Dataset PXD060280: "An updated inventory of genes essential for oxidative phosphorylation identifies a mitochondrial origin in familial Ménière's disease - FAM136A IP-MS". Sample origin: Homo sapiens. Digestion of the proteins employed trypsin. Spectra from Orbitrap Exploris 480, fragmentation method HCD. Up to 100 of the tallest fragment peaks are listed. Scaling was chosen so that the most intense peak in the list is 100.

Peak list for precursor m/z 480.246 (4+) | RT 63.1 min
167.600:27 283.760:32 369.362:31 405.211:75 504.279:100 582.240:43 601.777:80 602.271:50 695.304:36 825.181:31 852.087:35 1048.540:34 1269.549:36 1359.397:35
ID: SMHPELANAHNVIVTER
Conf.: strong, 90%
Modifications: none; Molecular formula: C81H132N26O26S; Share of listed intensity explained: 52%; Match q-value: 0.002; Source protein: Desmoglein-1 (DSG1, Q02413); Position in protein: 938-954; Species: Homo sapiens; Measured neutral mass: 1916.955 Da; Peptide ends: one end was not made by the enzyme
Peak labels:
405.211 → y3
504.279 → y4
582.240 → b5
695.304 → b6
601.777 → b11(2+)